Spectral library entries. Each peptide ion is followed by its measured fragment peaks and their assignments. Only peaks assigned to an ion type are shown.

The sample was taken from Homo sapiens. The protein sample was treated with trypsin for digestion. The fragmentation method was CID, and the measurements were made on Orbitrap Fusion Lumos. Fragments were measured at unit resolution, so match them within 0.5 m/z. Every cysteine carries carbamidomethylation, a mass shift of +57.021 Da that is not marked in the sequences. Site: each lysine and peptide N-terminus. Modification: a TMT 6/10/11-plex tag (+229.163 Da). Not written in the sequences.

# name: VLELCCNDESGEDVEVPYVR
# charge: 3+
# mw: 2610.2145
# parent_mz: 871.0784
         m/z            I          ion
--------------------------------------
      442.38         0.03           b2
      534.35         0.98           y4
      535.36         0.06       y4 13C
      571.36         0.06           b3
      633.44         0.21           y5
      684.50         0.12           b4
      716.38         0.03    b10-H2O^2
      725.51         0.03        b10^2
      762.49         0.16           y6
      818.49         0.03        b12^2
      843.52         0.02       y7-H2O
      844.53         0.09           b5
      861.68         0.03           y7
      925.50         0.25        b14^2
      976.61         0.05           y8
      981.06         0.07    b15-H2O^2
      990.06         0.39        b15^2
     1004.59         0.04           b6
     1039.58         1.00        b16^2
     1118.56         0.04           b7
     1162.56         0.03          y10
     1219.34         0.16        b19^2
     1233.59         0.03           b8
     1249.58         0.03          y11
     1362.70         0.12           b9
     1363.63         0.02       b9 13C
     1449.67         0.03          b10
     1635.75         0.06          b12
     1636.66         0.02      b12 13C
Estimated confidence: 0.99

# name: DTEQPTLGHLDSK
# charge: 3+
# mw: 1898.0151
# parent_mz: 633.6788
         m/z            I          ion
--------------------------------------
      345.28         0.03           b1
      376.34         0.09           y1
      414.84         0.28         y5^2
      443.42         0.16         y6^2
      451.34         0.04         b6^2
      463.37         0.53           y2
      498.79         0.05     b7-H2O^2
      499.88         0.10         y7^2
      536.34         0.05         b8^2
      560.45         0.04       y3-H2O
      575.44         0.17           b3
      578.42         1.00           y3
      579.42         0.07       y3 13C
      596.00         0.09     b9-H2O^2
      599.00         0.19         y9^2
      604.96         0.71         b9^2
      627.80         0.10   prec-H2O^3
      661.52         0.36        b10^2
      691.49         0.80           y4
      692.45         0.08       y4 13C
      703.44         0.51           b4
      704.40         0.05       b4 13C
      719.02         0.33        b11^2
      762.52         0.05        b12^2
      778.06         0.04        y12^2
      828.54         0.13           y5
      883.48         0.10       b6-H2O
      885.59         0.32           y6
      886.54         0.04       y6 13C
      901.53         0.17           b6
      996.56         0.04       b7-H2O
      998.65         0.06           y7
     1014.60         0.25           b7
     1015.62         0.04       b7 13C
     1071.61         0.49           b8
     1072.58         0.08       b8 13C
Estimated confidence: 0.99